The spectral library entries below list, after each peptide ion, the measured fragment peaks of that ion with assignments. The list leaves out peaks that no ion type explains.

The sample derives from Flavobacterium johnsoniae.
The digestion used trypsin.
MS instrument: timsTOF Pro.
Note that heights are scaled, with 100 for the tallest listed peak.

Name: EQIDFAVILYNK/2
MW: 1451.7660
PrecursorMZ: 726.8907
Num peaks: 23
240.10 10 b2-H2O+
258.11 54 b2+
278.11 7 int(YN)
353.18 21 b3-H2O+
424.22 76 y3+
468.21 53 b4-H2O+
486.21 8 b4+
520.28 16 y4-NH3+
537.30 96 y4+
615.28 24 b5-H2O+
650.39 60 y5+
686.31 37 b6-H2O+
704.32 9 b6+
749.46 62 y6+
785.38 21 b7-H2O+
803.39 8 b7+
820.49 93 y7+
898.47 13 b8-H2O+
967.56 39 y8+
1065.57 6 y9-NH3+
1082.58 100 y9+
1195.68 86 y10+
1305.70 62 y11-H2O+
Posterior probability: 0.99

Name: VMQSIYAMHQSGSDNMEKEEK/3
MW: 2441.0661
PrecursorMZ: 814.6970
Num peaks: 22
276.16 1 y2+
428.20 3 b4-H2O+
533.29 3 y4+
541.28 3 b5-H2O+
662.34 2 y5+
695.30 1 y18+++
704.34 1 b6-H2O+
722.34 1 b6+
907.41 1 y7+
1042.45 8 y18++
1381.59 3 y12+
1518.66 2 y13+
1649.68 9 b15+
1720.72 10 y15+
1883.79 59 y16+
1996.87 14 y17+
2065.91 2 y18-H2O+
2193.93 30 y19-H2O+
2211.97 46 y19+
2295.94 2 b20+
2342.99 32 y20+
2442.08 100 parent+
Posterior probability: 0.99

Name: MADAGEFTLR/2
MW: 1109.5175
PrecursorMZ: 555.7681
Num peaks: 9
318.11 8 b3+
446.21 2 y8-NH3++
536.32 16 y4+
665.36 16 y5+
722.39 66 y6+
793.42 43 y7+
890.43 4 y8-H2O+
908.45 100 y8+
979.48 52 y9+
Posterior probability: 0.99

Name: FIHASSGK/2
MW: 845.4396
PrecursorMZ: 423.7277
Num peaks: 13
251.15 6 int(IH)
284.64 3 y6-H2O++
285.14 8 y6-NH3++
293.65 13 y6++
360.19 8 y4-H2O+
378.20 35 y4+
383.17 8 int(HASS)
398.22 15 b3+
431.22 4 y5-H2O+
449.23 44 y5+
568.28 19 y6-H2O+
586.30 100 y6+
699.37 12 y7+
Posterior probability: 0.99

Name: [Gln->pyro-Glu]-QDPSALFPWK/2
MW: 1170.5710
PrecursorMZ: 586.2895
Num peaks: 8
393.14 19 b4-H2O+
430.25 40 y3+
464.19 100 b5-H2O+
473.26 35 y8++
482.19 100 b5+
690.39 53 y5+
761.44 60 y6+
848.46 12 y7+
Posterior probability: 0.99